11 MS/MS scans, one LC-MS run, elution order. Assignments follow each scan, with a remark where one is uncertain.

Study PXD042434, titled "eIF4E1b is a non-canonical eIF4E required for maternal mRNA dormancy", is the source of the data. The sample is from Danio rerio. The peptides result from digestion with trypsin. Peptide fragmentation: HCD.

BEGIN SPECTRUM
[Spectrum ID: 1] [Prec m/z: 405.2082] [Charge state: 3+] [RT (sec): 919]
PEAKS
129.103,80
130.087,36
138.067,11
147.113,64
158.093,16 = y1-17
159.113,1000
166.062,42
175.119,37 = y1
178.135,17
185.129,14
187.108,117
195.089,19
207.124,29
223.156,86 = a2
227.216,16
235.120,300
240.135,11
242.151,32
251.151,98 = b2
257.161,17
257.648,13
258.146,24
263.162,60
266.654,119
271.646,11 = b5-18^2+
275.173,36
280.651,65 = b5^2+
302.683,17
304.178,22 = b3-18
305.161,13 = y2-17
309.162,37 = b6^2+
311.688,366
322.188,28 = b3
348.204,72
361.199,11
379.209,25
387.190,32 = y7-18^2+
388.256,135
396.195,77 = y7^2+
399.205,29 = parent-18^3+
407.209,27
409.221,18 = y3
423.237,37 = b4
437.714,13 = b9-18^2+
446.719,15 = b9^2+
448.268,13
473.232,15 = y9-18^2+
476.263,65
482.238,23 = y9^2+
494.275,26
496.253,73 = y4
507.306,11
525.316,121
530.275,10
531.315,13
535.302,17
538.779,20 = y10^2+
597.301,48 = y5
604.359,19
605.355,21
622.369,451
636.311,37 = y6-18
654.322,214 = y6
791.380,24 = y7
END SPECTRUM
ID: HLATHGTSSFR (high)
Protein: Wilms tumor protein homolog (42sp43, A0A8M1NDU3)
Protein positions: 130-140

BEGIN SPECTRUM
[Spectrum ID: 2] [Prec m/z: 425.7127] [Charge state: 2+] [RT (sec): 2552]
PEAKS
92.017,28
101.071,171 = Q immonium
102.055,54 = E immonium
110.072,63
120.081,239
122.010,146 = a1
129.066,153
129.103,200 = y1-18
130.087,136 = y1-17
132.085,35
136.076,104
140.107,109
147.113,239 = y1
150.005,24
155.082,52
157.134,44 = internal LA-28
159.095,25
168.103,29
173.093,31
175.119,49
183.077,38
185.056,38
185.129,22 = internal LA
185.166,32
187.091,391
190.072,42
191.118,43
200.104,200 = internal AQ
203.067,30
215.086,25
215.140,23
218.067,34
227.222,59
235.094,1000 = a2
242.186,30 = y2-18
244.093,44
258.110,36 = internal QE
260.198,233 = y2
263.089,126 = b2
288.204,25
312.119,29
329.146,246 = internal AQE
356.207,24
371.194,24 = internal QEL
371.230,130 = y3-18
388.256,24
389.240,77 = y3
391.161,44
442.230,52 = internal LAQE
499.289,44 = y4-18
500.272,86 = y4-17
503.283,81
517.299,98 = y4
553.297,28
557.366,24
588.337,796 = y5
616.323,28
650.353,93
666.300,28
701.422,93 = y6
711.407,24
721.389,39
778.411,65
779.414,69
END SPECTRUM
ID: C[+45.9877]LAQELK (fairly high)
Protein: Uncharacterized protein LOC553698 (zgc:112271, Q502F6)
Protein positions: 59-65

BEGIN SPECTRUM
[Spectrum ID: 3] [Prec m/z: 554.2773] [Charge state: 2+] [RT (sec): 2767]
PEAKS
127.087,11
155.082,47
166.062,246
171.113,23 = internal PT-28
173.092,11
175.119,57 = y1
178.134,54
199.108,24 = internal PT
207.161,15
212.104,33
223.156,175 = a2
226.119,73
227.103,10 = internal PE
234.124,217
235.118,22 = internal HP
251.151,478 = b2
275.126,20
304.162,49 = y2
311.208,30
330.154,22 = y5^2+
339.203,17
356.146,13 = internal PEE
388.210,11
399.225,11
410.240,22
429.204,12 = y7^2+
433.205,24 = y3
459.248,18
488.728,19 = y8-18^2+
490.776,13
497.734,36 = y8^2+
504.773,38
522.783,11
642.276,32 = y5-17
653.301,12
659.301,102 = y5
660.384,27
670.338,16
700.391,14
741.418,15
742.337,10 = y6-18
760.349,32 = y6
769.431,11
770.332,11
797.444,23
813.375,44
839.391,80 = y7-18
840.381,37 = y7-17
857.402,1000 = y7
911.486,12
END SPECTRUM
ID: LHPTPEEER (high)
Protein: 40S ribosomal protein S27 (rps27.1, Q4VBV2)
Protein positions: 8-16

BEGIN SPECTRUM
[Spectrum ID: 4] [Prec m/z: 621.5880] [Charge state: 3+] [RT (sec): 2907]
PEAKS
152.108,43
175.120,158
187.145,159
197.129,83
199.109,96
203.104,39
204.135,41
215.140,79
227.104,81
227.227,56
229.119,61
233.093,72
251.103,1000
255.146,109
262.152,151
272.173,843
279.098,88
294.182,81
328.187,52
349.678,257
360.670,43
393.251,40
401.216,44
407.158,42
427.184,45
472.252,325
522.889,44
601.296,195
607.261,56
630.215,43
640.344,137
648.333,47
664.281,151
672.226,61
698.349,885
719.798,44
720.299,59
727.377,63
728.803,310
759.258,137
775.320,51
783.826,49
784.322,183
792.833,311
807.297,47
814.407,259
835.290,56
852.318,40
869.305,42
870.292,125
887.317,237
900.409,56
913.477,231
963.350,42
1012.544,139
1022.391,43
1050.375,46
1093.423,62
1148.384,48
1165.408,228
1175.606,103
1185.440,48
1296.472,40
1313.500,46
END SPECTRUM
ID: no peptide assigned

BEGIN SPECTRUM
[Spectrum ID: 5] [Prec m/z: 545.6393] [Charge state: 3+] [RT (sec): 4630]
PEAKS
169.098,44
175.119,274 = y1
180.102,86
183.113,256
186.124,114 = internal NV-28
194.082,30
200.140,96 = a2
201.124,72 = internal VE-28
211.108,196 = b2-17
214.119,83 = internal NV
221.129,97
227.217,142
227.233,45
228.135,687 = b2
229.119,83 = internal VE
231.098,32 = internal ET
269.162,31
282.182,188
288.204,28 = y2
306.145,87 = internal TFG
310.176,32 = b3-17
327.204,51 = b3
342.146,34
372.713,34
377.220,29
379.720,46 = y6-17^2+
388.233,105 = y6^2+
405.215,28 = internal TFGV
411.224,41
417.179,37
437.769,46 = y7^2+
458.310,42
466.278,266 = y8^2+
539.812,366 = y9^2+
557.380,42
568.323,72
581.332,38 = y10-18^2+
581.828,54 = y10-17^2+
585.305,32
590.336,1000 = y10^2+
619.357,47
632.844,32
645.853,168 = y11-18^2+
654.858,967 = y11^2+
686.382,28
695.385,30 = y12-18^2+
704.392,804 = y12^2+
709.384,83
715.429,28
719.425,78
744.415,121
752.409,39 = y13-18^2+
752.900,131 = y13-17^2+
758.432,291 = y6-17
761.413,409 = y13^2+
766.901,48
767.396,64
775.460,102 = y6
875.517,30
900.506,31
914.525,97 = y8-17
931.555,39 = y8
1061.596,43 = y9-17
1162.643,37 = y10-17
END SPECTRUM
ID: LNVETFGVPGR[+14.0157]YLR (fairly high)
Protein: Zgc:55673 protein (lsm14b, A8E580)
Protein positions: 338-351

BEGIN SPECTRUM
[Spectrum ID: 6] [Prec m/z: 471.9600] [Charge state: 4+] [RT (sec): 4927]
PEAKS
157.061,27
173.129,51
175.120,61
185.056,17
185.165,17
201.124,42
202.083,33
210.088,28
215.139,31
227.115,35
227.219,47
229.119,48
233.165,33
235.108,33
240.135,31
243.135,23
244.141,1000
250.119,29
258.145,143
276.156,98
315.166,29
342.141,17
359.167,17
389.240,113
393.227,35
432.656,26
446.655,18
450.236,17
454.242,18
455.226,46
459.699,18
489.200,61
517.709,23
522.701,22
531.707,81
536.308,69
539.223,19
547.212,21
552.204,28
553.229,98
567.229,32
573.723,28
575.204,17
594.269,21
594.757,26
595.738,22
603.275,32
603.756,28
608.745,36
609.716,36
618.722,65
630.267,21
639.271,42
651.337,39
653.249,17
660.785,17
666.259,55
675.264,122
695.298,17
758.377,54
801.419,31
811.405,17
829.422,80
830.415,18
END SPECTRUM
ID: unknown

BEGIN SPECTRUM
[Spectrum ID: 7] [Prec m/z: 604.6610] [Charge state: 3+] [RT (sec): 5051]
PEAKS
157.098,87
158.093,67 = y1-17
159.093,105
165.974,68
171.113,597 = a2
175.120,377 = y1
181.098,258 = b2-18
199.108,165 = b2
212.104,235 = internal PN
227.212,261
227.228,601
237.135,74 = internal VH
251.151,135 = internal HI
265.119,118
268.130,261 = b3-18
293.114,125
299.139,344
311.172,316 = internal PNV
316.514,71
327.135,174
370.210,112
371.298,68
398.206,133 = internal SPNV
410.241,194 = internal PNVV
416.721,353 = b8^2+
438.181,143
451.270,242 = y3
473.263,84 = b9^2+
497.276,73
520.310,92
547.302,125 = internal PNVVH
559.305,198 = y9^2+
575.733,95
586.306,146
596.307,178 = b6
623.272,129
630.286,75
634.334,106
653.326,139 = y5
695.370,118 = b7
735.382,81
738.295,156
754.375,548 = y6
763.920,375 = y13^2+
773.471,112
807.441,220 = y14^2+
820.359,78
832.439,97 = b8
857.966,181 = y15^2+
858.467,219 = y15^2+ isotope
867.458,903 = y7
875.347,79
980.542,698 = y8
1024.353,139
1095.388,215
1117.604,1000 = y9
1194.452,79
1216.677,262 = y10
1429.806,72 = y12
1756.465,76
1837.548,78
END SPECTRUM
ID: PTSPNVVHIITSDLYR (high)
Protein: Translation initiation factor eIF2B subunit epsilon (eif2b5, A8WG65)
Protein positions: 96-111

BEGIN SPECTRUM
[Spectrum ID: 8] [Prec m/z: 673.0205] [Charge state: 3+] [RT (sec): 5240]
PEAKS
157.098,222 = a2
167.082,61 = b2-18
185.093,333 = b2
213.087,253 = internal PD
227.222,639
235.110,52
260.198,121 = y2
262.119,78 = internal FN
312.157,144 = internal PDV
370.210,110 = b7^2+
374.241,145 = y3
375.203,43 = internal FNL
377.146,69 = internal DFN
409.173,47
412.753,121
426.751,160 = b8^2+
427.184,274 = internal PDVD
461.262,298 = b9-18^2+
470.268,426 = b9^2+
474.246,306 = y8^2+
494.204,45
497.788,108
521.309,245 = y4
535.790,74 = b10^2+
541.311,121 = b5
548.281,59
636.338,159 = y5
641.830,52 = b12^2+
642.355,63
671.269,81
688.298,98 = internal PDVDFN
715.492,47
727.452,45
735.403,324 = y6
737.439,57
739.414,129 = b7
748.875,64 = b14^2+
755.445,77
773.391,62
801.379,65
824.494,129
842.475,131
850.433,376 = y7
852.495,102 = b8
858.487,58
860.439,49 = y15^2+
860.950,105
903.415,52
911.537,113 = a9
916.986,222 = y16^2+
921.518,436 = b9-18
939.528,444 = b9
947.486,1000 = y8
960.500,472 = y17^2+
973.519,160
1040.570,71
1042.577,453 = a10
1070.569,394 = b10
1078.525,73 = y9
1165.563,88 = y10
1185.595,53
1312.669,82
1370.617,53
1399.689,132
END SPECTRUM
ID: PSLSRPTISMPDVDFNLK (high)
Protein: AHNAK nucleoprotein (ahnak, F1QZ50)

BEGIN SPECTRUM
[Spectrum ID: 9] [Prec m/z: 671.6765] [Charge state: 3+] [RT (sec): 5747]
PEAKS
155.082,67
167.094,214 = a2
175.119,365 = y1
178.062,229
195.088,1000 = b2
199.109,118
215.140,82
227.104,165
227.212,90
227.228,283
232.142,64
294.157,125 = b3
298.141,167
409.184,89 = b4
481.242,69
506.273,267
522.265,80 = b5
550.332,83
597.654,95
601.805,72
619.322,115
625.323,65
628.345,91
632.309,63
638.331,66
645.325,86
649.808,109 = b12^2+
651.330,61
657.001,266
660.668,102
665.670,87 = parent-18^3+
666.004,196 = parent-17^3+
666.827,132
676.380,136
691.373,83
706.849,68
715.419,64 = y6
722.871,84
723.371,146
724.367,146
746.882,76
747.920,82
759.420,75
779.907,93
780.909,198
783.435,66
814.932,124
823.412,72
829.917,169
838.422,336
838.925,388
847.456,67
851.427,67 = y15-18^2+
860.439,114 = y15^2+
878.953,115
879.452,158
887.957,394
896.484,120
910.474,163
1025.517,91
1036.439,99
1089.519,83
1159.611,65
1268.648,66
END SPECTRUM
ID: GHVDILAPTVQELANLER and a calcium ion in place of two protons (+37.947 Da), position not fixed by the fragments (very low)

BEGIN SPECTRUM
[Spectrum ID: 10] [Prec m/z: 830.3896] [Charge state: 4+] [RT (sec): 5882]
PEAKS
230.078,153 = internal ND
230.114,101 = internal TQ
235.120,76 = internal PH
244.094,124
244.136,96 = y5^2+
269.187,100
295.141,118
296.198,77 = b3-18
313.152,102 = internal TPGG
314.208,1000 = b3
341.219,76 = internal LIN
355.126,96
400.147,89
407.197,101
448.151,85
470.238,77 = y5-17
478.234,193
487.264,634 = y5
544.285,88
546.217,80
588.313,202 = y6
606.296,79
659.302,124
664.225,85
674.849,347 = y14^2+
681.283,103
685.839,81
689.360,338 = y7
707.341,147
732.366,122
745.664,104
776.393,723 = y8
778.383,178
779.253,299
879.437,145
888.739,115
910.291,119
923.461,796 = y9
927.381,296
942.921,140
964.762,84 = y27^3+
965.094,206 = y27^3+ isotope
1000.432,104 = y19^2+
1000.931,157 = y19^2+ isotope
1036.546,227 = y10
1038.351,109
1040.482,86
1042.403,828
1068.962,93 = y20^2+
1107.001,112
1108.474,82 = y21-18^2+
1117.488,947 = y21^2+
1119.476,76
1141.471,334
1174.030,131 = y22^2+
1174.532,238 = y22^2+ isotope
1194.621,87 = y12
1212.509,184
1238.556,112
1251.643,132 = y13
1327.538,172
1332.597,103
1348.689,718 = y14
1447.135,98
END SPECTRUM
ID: TVLINDSTQLPHDYC[+45.9877]TTPGGTLFSTTPGGTR plus a sodium ion in place of a proton (+21.982 Da), site not determined (low)

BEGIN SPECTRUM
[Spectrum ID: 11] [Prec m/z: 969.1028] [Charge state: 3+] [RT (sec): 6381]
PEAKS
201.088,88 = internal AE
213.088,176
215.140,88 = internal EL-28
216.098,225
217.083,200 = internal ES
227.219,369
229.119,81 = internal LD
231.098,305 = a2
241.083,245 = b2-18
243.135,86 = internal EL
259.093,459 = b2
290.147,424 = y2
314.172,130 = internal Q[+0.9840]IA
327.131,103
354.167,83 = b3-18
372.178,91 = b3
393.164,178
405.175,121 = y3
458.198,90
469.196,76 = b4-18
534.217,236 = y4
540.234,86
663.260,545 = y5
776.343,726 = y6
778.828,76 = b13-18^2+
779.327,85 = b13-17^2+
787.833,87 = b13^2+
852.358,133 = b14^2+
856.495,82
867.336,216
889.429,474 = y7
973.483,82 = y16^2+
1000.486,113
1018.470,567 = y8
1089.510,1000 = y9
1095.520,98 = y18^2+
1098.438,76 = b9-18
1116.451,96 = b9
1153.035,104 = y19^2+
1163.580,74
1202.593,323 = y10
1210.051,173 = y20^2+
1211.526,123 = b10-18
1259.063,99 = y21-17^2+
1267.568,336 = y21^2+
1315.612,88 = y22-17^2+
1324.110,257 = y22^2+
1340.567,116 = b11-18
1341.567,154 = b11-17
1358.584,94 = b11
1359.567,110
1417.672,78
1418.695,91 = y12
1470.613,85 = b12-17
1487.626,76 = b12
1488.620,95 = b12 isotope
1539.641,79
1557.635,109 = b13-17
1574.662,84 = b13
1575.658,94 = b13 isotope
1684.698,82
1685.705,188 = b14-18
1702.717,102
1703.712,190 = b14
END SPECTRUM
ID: EELDNDEDRLEESQ[+0.9840]IAELLEEDDR (fairly high)
Protein: Ribosome-binding factor A (rbfa, F1QXS7)
Protein positions: 326-349